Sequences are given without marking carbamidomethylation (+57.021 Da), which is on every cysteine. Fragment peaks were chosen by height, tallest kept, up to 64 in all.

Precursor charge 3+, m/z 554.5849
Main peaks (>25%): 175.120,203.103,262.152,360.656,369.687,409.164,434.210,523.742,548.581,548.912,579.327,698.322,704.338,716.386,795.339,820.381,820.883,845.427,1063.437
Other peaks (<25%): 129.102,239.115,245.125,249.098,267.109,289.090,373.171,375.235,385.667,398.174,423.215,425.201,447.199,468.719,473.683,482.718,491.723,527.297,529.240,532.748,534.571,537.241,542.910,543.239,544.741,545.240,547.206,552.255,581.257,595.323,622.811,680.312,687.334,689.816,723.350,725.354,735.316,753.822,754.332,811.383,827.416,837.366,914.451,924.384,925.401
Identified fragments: 175.120 [y1 +R], 262.152 [y2 +S], 375.235 [y3 +I], 579.327 [y5 +GF], 716.386 [y6 +H], 845.427 [y7 +E], 423.215 [y7 2+], 491.723 [y8 2+ +D[+21.9819]], 698.322 [y11 2+ +ERQ], 267.109 [b2 +HE], 552.255 [b4 +ER], 680.312 [b5 +Q], 409.164 [b6 2+ +D[+21.9819]], 473.683 [b7 2+ +E], 245.125 [y2-NH3], 827.416 [y7-H2O], 482.718 [y8-H2O 2+], 689.816 [y11-NH3 2+], 754.332 [y12-NH3 2+], 249.098 [b2-H2O], 735.316 [b12-H2O 2+], 239.115 [a2], 548.581 [p-H2O 3+], 548.912 [p-NH3 3+]
Proposed peptide: HEERQDEHGFISR + a sodium ion in place of a proton (+21.982 Da) (site open)
Conf.: 90%
Runners-up: -
Protein: Alpha-crystallin B chain (CRYAB, P02511)
Protein positions: 104-116

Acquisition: Derived from Homo sapiens. Peptides were generated by digestion with trypsin. Peptides were fragmented with HCD and the spectra were recorded on Q Exactive.